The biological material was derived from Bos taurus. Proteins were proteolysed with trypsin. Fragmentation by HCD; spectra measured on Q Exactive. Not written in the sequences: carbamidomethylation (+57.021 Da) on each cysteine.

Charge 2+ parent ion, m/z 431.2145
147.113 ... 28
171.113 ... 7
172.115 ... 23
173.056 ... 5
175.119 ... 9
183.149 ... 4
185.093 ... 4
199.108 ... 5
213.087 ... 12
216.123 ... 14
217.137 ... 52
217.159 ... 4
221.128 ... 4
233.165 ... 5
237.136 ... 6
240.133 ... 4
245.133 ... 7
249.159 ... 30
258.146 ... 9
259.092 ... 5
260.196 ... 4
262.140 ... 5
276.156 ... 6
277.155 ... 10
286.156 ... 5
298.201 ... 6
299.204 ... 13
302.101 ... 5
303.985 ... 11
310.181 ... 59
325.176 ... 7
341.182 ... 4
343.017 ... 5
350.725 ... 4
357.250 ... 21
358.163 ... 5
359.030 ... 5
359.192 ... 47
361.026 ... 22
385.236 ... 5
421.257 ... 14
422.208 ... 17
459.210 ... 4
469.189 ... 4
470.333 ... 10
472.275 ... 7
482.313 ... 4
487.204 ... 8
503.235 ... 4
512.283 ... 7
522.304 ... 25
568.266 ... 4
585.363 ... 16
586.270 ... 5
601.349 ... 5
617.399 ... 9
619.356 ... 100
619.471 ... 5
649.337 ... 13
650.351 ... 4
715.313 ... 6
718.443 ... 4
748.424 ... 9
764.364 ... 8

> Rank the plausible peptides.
{"PDHHVEK": "firm"}

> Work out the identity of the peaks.
147.11 → y1
185.09 → a2
213.09 → b2
258.15 → y2-H2O
276.16 → y2
325.18 → y5^2
358.16 → b6^2
422.21 → precursor-H2O^2
459.21 → a4
469.19 → b4-H2O
487.20 → b4
512.28 → y4
568.27 → b5-H2O
586.27 → b5
649.34 → y5
715.31 → b6
764.36 → y6